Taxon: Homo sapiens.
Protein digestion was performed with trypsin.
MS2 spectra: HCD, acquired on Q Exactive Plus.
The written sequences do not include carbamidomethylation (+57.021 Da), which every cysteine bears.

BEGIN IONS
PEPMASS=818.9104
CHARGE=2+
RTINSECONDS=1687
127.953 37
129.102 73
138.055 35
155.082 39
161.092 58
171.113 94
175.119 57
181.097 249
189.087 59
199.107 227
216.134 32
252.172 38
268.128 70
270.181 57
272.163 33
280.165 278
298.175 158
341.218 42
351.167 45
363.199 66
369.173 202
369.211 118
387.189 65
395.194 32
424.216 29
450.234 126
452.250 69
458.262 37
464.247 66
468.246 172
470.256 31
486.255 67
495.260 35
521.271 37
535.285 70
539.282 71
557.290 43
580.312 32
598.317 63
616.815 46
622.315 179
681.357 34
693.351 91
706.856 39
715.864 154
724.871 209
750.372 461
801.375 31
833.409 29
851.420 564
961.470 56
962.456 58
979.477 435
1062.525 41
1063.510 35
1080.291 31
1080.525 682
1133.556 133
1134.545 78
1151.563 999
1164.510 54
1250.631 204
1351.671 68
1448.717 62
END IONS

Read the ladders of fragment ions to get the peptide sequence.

At charge 2+, a precursor m/z of 818.9104 gives a neutral mass of 1635.806 Da.

y series, read from the C-terminus, beginning at water plus a proton (19.018):
y1 175.119: +156.101 = R
y3 363.199: +188.080 = a mass that would fit G + M, or S + T
y4 464.247: +101.048 = T
y5 535.285: +71.038 = A
y6 622.315: +87.030 = S
y7 693.351: +71.036 = A
y8 750.372: +57.021 = G
y9 851.420: +101.048 = T
y10 979.477: +128.057 = Q
y11 1080.525: +101.048 = T
y12 1151.563: +71.038 = A
y13 1250.631: +99.068 = V
y14 1351.671: +101.040 = T
y15 1448.717: +97.046 = P
From the final y ion to the full peptide (MH+): 188.10 = a mass that would fit S + T

b ions: N-terminus first, starting mass one proton (1.007):
b2 189.087: +188.080 = a mass that would fit G + M, or S + T
b4 387.189: +198.102 = a mass that would fit P + T
b5 486.255: +99.066 = V
b6 557.290: +71.035 = A

These steps get as far as [gap 188.080]PTVATQTGASAT[gap 188.080]R, leaving the gaps open.

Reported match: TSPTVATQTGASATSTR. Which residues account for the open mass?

The gap of 188.080 is TS, calculated 188.080.
The gap of 188.080 is ST, calculated 188.080.
Its calculated mass is 1635.806 Da, and the precursor gives 1635.806.

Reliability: 99%
Explained peaks:
  161.092 a2
  171.113 VA internal
  175.119 y1
  181.097 PT-H2O internal
  189.087 b2
  199.107 PT internal
  268.128 b3-H2O
  280.165 PTV-H2O internal
  298.175 PTV internal
  363.199 y3
  369.173 b4-H2O
  369.211 PTVA internal
  387.189 b4
  458.262 a5
  464.247 y4
  468.246 b5-H2O
  486.255 b5
  535.285 y5
  539.282 b6-H2O
  557.290 b6
  598.317 PTVATQ internal
  616.815 y13-H2O²⁺
  622.315 y6
  693.351 y7
  715.864 y15-H2O²⁺
  724.871 y15²⁺
  750.372 y8
  833.409 y9-H2O
  851.420 y9
  961.470 y10-H2O
  962.456 y10-NH3
  979.477 y10
  1062.525 y11-H2O
  1063.510 y11-NH3
  1080.525 y11
  1133.556 y12-H2O
  1134.545 y12-NH3
  1151.563 y12
  1250.631 y13
  1351.671 y14
  1448.717 y15